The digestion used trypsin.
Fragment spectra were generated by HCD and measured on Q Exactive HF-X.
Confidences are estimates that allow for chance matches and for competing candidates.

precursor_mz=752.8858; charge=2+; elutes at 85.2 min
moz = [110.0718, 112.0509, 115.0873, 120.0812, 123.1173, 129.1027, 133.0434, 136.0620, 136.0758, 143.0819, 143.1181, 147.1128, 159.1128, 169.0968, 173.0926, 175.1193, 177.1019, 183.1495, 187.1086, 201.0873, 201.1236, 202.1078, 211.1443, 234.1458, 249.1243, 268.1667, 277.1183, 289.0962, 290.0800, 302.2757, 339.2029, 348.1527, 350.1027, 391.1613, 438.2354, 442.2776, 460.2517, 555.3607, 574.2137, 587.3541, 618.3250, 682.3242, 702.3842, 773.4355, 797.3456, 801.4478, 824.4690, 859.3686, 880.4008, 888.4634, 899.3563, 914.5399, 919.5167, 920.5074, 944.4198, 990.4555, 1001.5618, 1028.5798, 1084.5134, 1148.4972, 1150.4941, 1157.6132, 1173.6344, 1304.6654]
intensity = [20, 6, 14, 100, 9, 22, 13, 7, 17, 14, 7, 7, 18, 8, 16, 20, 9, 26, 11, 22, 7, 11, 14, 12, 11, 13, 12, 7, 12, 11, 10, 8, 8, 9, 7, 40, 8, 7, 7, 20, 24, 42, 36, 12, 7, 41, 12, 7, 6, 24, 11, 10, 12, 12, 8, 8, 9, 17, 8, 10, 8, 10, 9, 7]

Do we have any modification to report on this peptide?
No modifications to list.

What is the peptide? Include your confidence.
AEFENLVDGLIER [very strong]

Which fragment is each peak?
immonium F: 120.08
a2: 173.09
y1: 175.12
b2: 201.09
b3: 348.15
FEN internal: 391.16
b5-NH3: 574.21
y5: 587.35
y6: 702.38
y7: 801.45
y8: 914.54
y9: 1028.58
y10: 1157.61
y11: 1304.67
Probable co-eluting peptide: SVC[+57.0215]EPLQTGITAIDAM[+15.9949]IPIGR (3+), giving b2 187.11, y4 442.28, y5 555.36, y7 773.44, y8 888.46, y11 1173.63